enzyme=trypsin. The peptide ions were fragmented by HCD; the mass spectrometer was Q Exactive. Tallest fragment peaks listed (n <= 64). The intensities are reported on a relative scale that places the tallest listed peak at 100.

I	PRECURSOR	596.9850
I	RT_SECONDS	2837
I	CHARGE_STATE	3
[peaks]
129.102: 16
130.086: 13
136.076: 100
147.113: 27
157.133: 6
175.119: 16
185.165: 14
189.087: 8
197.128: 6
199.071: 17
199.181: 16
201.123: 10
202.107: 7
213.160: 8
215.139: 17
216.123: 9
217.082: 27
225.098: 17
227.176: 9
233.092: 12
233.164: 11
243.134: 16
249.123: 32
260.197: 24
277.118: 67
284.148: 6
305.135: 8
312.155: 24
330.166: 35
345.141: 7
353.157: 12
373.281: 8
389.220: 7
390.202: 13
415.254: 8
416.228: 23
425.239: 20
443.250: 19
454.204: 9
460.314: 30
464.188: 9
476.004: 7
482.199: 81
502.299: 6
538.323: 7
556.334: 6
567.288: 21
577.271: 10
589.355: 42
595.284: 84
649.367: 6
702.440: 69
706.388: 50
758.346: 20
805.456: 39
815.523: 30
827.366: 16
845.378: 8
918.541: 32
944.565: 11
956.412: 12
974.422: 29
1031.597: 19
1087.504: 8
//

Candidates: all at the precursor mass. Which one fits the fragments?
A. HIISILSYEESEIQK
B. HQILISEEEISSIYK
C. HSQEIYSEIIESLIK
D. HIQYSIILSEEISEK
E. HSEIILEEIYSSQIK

C
Matched b and y ions by option: 1 for A, 1 for B, 17 for C, 1 for D and 3 for E.

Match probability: 99%
Peak annotations: y1 at 147.113 | y2 at 260.197 | y3 at 373.281 | y4 at 460.314 | y5 at 589.355 | y6 at 702.440 | y7 at 815.523 | y8 at 944.565 | y9 at 1031.597 | b2 at 225.098 | b3 at 353.157 | b4 at 482.199 | b5 at 595.284 | b6 at 758.346 | b7 at 845.378 | b8 at 974.422 | b9 at 1087.504 | y1-H2O at 129.102 | y1-NH3 at 130.086 | b4-H2O at 464.188 | b4-NH3^2+ at 233.092 | b5-H2O at 577.271 | b7-H2O at 827.366 | b8-H2O at 956.412 | a4 at 454.204 | a5 at 567.288 | int. SE-CO at 189.087 | int. SE-H2O at 199.071 | int. II-CO at 199.181 | int. SL at 201.123 | int. EI-CO at 215.139 | int. SE at 217.082 | int. II at 227.176 | int. EI at 243.134 | int. SEI-H2O at 312.155 | int. SEI at 330.166 | int. SQE at 345.141 | int. SEII at 443.250 | Y immonium at 136.076